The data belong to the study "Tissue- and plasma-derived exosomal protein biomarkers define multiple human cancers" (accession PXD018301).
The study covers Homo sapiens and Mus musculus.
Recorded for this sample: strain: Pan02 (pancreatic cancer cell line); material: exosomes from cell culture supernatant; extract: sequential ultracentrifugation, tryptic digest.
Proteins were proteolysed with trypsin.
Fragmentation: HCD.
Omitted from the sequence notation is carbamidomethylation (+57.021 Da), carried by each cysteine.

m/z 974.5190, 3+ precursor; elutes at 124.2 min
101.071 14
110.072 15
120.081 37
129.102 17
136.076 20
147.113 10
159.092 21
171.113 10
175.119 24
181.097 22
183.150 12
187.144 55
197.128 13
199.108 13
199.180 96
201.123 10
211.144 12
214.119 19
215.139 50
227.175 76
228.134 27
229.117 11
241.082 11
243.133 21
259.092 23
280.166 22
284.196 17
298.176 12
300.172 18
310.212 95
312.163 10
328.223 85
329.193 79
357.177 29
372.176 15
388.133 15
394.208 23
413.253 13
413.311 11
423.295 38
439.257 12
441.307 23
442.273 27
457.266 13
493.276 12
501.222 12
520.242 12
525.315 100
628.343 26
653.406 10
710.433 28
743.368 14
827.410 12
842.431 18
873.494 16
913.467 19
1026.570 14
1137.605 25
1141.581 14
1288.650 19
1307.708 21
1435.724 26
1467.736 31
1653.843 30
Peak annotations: {"y1+ +R": 175.119, "y3+ +PG": 329.193, "y5+ +PV": 525.315, "y6+ +K": 653.406, "y7+ +G": 710.433, "y8+ +Y": 873.494, "y10+ +YT": 1137.605, "y12+ +GL": 1307.708, "y13+ +C": 1467.736, "y15+ +SV": 1653.843, "b2+ +II": 227.175, "b3+ +T": 328.223, "b4+ +I": 441.307, "y3-NH3+": 312.163, "y23-NH3++": 1288.650, "b3-H2O+": 310.212, "b4-H2O+": 423.295, "a2+": 199.180, "a4+": 413.311, "int GL": 171.113, "int IT-CO": 187.144, "int PV": 197.128, "int EV-CO": 201.123, "int IT": 215.139, "int VQ": 228.134, "int EV": 229.117, "int EE-H2O": 241.082, "int LE": 243.133, "int EE": 259.092, "int EVQ": 357.177, "int LEE": 372.176, "int EEE": 388.133, "int TILE": 457.266, "int LEEE": 501.222, "immonium Q": 101.071, "immonium Y": 136.076}
Peptide call: IITILEEEVQVSVCGLYTYGKPVPGR via the M+1 peak
ID confidence: probable, 85%
Chemical formula: C132H214N32O40S
Share of listed intensity explained: 70%
Source protein: Alpha-2-macroglobulin (A2M, Q7SIH1)
Taxon: Bos taurus